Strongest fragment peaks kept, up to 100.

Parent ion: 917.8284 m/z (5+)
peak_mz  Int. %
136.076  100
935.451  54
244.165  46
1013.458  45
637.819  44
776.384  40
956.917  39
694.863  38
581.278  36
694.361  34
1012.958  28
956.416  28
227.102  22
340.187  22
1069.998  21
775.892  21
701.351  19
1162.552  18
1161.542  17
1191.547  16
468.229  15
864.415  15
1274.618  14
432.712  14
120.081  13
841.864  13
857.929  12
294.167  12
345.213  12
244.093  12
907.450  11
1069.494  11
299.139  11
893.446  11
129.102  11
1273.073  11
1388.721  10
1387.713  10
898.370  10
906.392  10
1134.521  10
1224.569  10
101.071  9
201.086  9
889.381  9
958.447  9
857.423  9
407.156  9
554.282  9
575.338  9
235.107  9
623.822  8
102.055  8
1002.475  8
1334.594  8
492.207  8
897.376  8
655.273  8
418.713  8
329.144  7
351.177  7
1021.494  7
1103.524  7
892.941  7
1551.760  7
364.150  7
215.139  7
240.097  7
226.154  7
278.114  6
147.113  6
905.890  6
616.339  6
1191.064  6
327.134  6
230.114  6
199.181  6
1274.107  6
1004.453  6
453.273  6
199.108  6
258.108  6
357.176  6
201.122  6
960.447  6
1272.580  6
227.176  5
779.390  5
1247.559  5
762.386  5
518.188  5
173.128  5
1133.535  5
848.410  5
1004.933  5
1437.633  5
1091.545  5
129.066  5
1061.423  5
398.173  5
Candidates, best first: {"RHPYFYAPELLYYAEQYNEILTQC[Carbamidomethyl]C[Carbamidomethyl]AEADKESC[Propionamide]LTPK": "leaning, 70%", "another sequence or form": "doubtful, 30%"}
Peaks accounted for: immonium Q (101.07) | immonium E (102.06) | immonium F (120.08) | y1-H2O+ (129.10) | immonium Y (136.08) | y1+ (147.11) | internal TP (199.11) | internal LL-CO (199.18) | internal AE (201.09) | internal LT (215.14) | y2-H2O+ (226.15) | internal PE (227.10) | internal LL (227.18) | internal TQ (230.11) | internal YA (235.11) | internal EQ-H2O (240.10) | internal NE (244.09) | y2+ (244.17) | internal EQ (258.11) | internal YN (278.11) | b2+ (294.17) | internal YY-CO (299.14) | internal YY (327.13) | internal AEQ (329.14) | internal PEL (340.19) | y3+ (345.21) | b5++ (351.18) | internal NEI (357.18) | internal YAE (364.15) | internal YYA (398.17) | internal YNE (407.16) | b6++ (432.71) | internal PELL (453.27) | b7++ (468.23) | internal YAEQ (492.21) | b4+ (554.28) | b9++ (581.28) | b10++ (637.82) | b11++ (694.36) | b11++ isotope (694.86) | b5+ (701.35) | b12++ (775.89) | y14++ (841.86) | y7+ (848.41) | b13++ (857.42) | b13++ isotope (857.93) | b6+ (864.42) | b14++ (892.94) | b14++ isotope (893.45) | y15-NH3++ (897.38) | y15++ (905.89) | y15++ isotope (906.39) | a7+ (907.45) | b7+ (935.45) | y16++ (956.42) | y16++ isotope (956.92) | y17-NH3++ (1004.45) | y17++ (1012.96) | y17++ isotope (1013.46) | b16++ (1021.49) | y18++ (1069.49) | y18++ isotope (1070.00) | y9+ (1091.55) | b9+ (1161.54) | b9+ isotope (1162.55) | b19++ (1224.57) | y21++ (1272.58) | y21++ isotope (1273.07) | b11+ (1387.71) | b11+ isotope (1388.72)

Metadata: The biological source of the sample is Mus musculus. Protease used: trypsin.